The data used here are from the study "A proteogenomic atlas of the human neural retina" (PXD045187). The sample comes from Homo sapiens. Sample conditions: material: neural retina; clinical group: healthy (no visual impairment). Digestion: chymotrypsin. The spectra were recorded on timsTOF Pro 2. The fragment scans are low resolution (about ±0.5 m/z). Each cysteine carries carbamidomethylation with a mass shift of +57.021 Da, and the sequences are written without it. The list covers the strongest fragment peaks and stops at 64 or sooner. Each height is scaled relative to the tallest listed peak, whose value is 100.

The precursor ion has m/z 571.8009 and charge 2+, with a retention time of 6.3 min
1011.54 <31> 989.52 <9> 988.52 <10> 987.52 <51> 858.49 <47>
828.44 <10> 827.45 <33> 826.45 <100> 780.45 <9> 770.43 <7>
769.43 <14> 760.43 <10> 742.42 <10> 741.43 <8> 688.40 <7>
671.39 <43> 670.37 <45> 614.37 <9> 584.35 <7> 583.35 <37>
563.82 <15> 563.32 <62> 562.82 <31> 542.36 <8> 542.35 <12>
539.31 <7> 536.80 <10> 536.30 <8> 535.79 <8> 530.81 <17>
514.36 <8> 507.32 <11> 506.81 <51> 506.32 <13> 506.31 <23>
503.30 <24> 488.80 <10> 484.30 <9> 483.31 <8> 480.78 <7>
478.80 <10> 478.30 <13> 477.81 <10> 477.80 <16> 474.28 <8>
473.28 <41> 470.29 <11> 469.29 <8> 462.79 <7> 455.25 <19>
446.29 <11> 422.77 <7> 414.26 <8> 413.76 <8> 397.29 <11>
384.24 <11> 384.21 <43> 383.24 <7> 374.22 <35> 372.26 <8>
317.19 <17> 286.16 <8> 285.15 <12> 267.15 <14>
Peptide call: MGKGVSKAVEH (confident, 99%)
Modified residues: none | Formula: C48H83N15O15S | Monoisotopic mass: 1141.5914 Da | Precursor error: -3.6 ppm | Bond coverage: 10 of 10 | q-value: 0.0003 | Measured neutral mass: 1141.587 Da | Order not fixed by the main ion series: none
Fragment assignments:
267.15: y2-H2O
285.15: y2
317.19: b3
374.22: b4
384.21: y3
413.76: y8++
455.25: y4
473.28: b5
474.28: b5 13C
477.80: y9++
506.31: y10++
542.35: b6-H2O
562.82: precursor-H2O++
583.35: y5
584.35: y5 13C
670.37: y6
688.40: b7
741.43: b8-H2O
742.42: b8-NH3
769.43: y7
770.43: y7 13C
826.45: y8
827.45: y8 13C
858.49: b9
987.52: b10
988.52: b10 13C
1011.54: y10